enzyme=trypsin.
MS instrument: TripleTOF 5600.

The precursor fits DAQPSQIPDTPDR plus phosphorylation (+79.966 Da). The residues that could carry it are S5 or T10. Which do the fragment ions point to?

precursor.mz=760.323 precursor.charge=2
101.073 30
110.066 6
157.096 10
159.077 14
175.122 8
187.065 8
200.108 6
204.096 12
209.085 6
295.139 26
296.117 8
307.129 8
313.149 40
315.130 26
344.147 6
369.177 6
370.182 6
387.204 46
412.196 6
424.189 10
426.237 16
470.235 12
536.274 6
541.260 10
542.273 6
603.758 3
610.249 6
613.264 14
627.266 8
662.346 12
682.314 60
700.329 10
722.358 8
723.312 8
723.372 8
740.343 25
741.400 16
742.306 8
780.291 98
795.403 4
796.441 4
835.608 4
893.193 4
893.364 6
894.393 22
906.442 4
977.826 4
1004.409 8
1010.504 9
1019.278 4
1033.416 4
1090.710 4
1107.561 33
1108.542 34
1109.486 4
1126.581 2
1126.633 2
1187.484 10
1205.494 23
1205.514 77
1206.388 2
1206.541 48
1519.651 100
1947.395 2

Site assignment: T10 (DAQPSQIPDT(ph)PDR). The site that agrees with b6 at 627.266, b7 at 740.343 and y6 at 780.291 is T10 and not S5.

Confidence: confident
Assigned peaks: 780.291 is y6 | 1205.514 is y10 | 682.314 is y6-H3PO4 | 387.204 is y3 | 313.149 is internal QPS | 1107.561 is y10-H3PO4 | 295.139 is internal QPS-H2O | 315.130 is b3 | 740.343 is b7 | 159.077 is a2 | 470.235 is y4-H3PO4 | 1010.504 is y9-H3PO4 | 1004.409 is y8-NH3 | 627.266 is b6 | 175.122 is y1 | 722.358 is b7-H2O | 893.364 is y7 | 610.249 is b6-NH3 | 795.403 is y7-H3PO4